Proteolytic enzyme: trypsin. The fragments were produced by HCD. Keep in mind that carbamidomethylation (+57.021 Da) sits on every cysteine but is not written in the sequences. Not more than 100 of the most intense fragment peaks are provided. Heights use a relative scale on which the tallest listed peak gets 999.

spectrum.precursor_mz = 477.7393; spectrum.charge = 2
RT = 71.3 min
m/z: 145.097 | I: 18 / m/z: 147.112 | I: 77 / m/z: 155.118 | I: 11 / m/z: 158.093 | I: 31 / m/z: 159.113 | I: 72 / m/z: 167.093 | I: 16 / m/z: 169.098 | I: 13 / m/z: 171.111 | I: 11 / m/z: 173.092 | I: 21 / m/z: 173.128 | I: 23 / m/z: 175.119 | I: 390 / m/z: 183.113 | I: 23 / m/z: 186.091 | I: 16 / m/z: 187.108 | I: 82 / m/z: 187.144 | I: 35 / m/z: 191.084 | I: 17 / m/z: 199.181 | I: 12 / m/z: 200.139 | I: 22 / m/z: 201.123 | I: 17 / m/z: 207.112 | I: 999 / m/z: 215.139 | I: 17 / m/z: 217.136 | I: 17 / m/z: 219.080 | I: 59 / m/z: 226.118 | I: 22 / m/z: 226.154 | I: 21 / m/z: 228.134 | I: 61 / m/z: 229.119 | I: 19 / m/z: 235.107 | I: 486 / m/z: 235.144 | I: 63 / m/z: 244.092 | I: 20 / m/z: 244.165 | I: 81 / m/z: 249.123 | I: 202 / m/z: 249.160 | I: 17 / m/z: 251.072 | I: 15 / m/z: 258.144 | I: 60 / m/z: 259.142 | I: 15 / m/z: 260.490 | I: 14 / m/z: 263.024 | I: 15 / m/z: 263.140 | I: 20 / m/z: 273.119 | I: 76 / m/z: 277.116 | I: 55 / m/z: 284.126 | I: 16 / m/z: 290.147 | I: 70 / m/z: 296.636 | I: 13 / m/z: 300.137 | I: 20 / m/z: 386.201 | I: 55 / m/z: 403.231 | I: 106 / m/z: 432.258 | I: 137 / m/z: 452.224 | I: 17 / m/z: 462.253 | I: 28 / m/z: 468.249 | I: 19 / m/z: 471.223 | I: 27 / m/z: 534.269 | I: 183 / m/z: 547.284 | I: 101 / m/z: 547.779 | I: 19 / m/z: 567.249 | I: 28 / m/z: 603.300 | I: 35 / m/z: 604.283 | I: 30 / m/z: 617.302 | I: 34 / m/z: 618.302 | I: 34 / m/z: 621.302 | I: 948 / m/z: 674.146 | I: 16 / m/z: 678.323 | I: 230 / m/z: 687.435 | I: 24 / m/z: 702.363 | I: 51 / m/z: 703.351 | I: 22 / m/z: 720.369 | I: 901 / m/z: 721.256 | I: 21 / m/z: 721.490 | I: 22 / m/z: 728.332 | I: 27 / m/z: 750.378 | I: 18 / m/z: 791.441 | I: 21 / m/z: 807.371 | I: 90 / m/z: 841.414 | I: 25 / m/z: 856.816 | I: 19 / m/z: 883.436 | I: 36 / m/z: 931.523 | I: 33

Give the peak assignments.
y1 +R: 175.119
y2 +D: 290.147
y3 +I: 403.231
y4 +M: 534.269
y5 +S: 621.302
y6 +V: 720.369
y7 +Y: 883.436
b2 +AY: 235.107
y1-NH3: 158.093
y2-NH3: 273.119
y3-NH3: 386.201
y5-H2O: 603.300
y5-NH3: 604.283
y6-H2O: 702.363
y6-NH3: 703.351
a2: 207.112
int VS-CO: 159.113
int VS-H2O: 169.098
int VS: 187.108
int SM-CO: 191.084
int ID-CO: 201.123
int SM: 219.080
int ID: 229.119
int YV-CO: 235.144
int YV: 263.140

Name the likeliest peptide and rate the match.
AYVSMIDR, secure, 99%

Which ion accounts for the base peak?
You are looking at a2 at m/z 207.112, which corresponds to the first 2 residues (AY), charge 1+, minus CO.

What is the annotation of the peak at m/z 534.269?
The annotation at m/z 534.269 is y4, which stands for the last 4 residues (MIDR), charge 1+.

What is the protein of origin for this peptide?
MotA/TolQ/ExbB proton channel domain-containing protein (B9G79_12880, A0A1Z3NDG7, Bdellovibrio bacteriovorus), residues 224 to 231.

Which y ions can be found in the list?
y1, y2, y3, y4, y5, y6 and y7.